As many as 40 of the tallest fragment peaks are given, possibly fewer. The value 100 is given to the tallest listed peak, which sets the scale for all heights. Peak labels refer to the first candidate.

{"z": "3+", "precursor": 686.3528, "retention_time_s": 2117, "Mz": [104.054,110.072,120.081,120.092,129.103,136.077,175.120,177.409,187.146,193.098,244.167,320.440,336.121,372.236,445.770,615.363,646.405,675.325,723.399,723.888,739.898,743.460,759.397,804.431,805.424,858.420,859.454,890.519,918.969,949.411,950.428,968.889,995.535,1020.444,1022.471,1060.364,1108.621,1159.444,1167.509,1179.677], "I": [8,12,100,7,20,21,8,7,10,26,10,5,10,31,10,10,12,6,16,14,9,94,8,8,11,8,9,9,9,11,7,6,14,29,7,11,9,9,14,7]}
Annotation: 244.167 y2 | 646.405 y5 | 743.460 y6 | 372.236 y6 2+ | 890.519 y7 | 445.770 y7 2+ | 1108.621 y9 | 1179.677 y10 | 723.399 y12 2+ | 918.969 y15 2+ | 336.121 b3 | 949.411 b8 | 1020.444 b9 | 1167.509 b10 | 129.103 y1-H2O | 193.098 a2 | 110.072 imm. H | 120.081 imm. F | 136.077 imm. Y
Plausible peptides:
  GYDLYHEAAFFPFRVPK | near certain
Elemental formula: C101H137N23O24
Error: +7.7 ppm
Explained intensity: 71%
Backbone bonds with an ion: 10 of 16
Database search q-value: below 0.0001
Observed mass: 2056.037 Da
Order not shown by the fragments: G1-Y2, L4-Y5, H6-E7, F13-V15, P16-K17

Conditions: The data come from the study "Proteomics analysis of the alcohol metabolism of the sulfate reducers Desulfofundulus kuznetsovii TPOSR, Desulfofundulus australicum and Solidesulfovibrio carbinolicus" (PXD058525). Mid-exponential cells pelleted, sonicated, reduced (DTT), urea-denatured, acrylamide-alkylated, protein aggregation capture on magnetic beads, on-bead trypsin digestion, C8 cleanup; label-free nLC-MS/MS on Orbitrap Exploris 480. Sample conditions: material: cells; genotype: wild type; treatment: electron donor: ethanol; dose: 20 mM; medium: sulfate basal medium with cobalt and vitamin B12; time: mid-exponential phase. Cleaved with trypsin. Instrument: Orbitrap Exploris 480; fragmentation: HCD.